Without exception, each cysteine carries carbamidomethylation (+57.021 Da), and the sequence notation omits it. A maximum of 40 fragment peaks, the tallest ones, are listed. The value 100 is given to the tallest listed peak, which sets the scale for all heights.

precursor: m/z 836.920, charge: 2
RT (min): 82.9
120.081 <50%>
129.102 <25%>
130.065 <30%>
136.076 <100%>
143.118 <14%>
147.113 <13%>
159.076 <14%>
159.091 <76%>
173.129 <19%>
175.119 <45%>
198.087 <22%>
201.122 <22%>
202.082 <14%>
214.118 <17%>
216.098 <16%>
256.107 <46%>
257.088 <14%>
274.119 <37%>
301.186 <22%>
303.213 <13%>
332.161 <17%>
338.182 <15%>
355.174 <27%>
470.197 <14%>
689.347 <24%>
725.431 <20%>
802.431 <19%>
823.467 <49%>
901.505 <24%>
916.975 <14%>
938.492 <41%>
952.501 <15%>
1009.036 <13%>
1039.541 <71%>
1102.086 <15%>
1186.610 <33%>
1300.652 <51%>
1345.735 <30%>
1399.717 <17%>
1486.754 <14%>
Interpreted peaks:
imm. Y	136.076
imm. W	159.091
y9	1039.541
y11	1300.652
imm. F	120.081
y7	823.467
b2-18	256.107
y1	175.119
y8	938.492
b2	274.119
y10	1186.610
b3-18	355.174
int(VN)	214.118
y12	1399.717
y2	338.182
y13	1486.754
int(GT)	159.076
Best match: WSVNFTDGTTLLYR (confidence 99%)
Share of listed intensity explained: 62% | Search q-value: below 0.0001 | Neutral mass: 1671.825 Da

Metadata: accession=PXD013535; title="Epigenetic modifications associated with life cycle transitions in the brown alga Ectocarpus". The sample under study is from Ectocarpus siliculosus. Sample conditions: strain: Ec32; material: histones from isolated nuclei; extract: acid-extracted histones, SDS-PAGE gel band, protease digest. Protease used: trypsin. Fragmentation by HCD; spectra measured on Q Exactive HF-X.